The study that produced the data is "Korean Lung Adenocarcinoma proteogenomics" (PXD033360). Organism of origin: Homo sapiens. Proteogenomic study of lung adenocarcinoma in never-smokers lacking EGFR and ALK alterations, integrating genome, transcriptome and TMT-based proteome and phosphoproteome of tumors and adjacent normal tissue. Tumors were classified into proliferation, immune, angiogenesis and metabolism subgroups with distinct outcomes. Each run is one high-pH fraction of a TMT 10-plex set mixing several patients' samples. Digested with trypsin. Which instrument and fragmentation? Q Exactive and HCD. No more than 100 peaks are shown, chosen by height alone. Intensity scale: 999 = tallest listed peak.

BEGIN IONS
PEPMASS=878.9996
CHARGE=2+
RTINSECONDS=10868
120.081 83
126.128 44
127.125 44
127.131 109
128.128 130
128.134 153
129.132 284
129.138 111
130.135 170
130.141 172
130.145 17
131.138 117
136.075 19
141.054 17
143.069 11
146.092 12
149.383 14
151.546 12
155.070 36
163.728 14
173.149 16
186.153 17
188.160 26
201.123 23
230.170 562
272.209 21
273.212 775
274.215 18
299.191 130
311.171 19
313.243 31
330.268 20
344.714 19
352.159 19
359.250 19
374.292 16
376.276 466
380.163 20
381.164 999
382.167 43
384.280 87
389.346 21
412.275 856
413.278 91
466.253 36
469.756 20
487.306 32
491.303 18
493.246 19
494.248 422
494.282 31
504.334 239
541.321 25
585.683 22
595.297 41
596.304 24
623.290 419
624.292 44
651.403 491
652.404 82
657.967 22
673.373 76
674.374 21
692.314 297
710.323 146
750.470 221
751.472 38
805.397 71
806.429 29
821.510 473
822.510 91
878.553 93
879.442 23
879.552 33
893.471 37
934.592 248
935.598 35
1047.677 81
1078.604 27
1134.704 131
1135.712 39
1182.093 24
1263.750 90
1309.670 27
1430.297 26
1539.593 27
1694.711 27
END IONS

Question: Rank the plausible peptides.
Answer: {"(tmt)-C(triox)IESLIAVFQK(tmt)": 0.90}

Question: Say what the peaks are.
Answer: 120.081 (imm(F)), 126.128 (reporter ion), 127.125 (reporter ion), 127.131 (reporter ion), 128.128 (reporter ion), 128.134 (reporter ion), 129.132 (reporter ion), 129.138 (reporter ion), 130.135 (reporter ion), 130.141 (reporter ion), 130.145 (reporter ion), 131.138 (reporter ion), 201.123 (int(SL)), 230.170 (whole tag), 359.250 (y1-NH3), 376.276 (y1), 381.164 (b1), 382.167 (b1 iso1), 466.253 (a2), 487.306 (y2-NH3), 494.248 (b2), 504.334 (y2), 595.297 (a3), 596.304 (a3 iso1), 623.290 (b3), 624.292 (b3 iso1), 651.403 (y3), 652.404 (y3 iso1), 692.314 (b4-H2O), 710.323 (b4), 750.470 (y4), 751.472 (y4 iso1), 805.397 (b5-H2O), 821.510 (y5), 822.510 (y5 iso1), 934.592 (y6), 935.598 (y6 iso1), 1047.677 (y7), 1134.704 (y8), 1135.712 (y8 iso1), 1263.750 (y9)

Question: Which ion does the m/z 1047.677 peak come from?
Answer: For m/z 1047.677, the assignment is y7: the last 7 residues (LIAVFQK), charge 1+.

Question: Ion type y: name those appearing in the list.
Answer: y1, y2, y3, y4, y5, y6, y7, y8 and y9.

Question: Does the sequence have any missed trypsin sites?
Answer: No site was missed.